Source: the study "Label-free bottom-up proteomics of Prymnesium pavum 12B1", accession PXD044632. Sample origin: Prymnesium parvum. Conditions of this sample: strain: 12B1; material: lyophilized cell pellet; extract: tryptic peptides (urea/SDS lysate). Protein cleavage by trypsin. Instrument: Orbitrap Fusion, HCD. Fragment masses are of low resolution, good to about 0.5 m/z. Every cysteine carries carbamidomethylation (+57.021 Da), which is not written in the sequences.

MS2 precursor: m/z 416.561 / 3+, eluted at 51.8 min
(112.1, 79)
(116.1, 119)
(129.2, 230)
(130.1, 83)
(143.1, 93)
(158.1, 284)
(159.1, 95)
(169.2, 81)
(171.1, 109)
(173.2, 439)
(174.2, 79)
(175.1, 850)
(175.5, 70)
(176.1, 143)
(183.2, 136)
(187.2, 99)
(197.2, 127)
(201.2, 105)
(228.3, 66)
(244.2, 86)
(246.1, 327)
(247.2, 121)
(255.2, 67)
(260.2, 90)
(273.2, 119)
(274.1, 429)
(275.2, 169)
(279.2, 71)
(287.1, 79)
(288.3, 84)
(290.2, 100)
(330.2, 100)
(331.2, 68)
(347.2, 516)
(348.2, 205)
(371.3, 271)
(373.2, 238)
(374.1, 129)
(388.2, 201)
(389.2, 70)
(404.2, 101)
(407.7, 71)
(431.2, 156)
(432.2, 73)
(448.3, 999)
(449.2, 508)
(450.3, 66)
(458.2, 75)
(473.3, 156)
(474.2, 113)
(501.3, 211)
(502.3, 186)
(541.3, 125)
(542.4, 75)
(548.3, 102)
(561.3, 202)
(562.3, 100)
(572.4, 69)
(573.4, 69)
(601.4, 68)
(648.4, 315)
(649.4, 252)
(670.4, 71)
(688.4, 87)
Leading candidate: KVCLVSITGDR 0.99
Modifications: only the fixed ones; Theoretical neutral mass: 1246.6704 Da; Matched intensity: 40%; Protein match: F-ATPase gamma subunit (AB1Y20_023323, A0AB34JGA5); Location: 141-151; Organism: Prymnesium parvum
Fragment ions:
(112.1, 79) <?>
(116.1, 119) <?>
(129.2, 230) <?>
(130.1, 83) <?>
(143.1, 93) <?>
(158.1, 284) <y1-17>
(159.1, 95) <?>
(169.2, 81) <?>
(171.1, 109) <?>
(173.2, 439) <?>
(174.2, 79) <?>
(175.1, 850) <y1>
(175.5, 70) <?>
(176.1, 143) <?>
(183.2, 136) <?>
(187.2, 99) <?>
(197.2, 127) <?>
(201.2, 105) <?>
(228.3, 66) <b2>
(244.2, 86) <?>
(246.1, 327) <?>
(247.2, 121) <?>
(255.2, 67) <?>
(260.2, 90) <?>
(273.2, 119) <y2-17>
(274.1, 429) <?>
(275.2, 169) <?>
(279.2, 71) <?>
(287.1, 79) <?>
(288.3, 84) <?>
(290.2, 100) <y2>
(330.2, 100) <y3-17>
(331.2, 68) <?>
(347.2, 516) <y3>
(348.2, 205) <?>
(371.3, 271) <?>
(373.2, 238) <?>
(374.1, 129) <?>
(388.2, 201) <b3>
(389.2, 70) <b3 M+1>
(404.2, 101) <?>
(407.7, 71) <?>
(431.2, 156) <y4-17 or y8(2+)>
(432.2, 73) <?>
(448.3, 999) <y4>
(449.2, 508) <?>
(450.3, 66) <?>
(458.2, 75) <?>
(473.3, 156) <a4>
(474.2, 113) <?>
(501.3, 211) <b4>
(502.3, 186) <?>
(541.3, 125) <?>
(542.4, 75) <?>
(548.3, 102) <?>
(561.3, 202) <y5>
(562.3, 100) <y5 M+1>
(572.4, 69) <?>
(573.4, 69) <?>
(601.4, 68) <?>
(648.4, 315) <y6>
(649.4, 252) <?>
(670.4, 71) <?>
(688.4, 87) <?>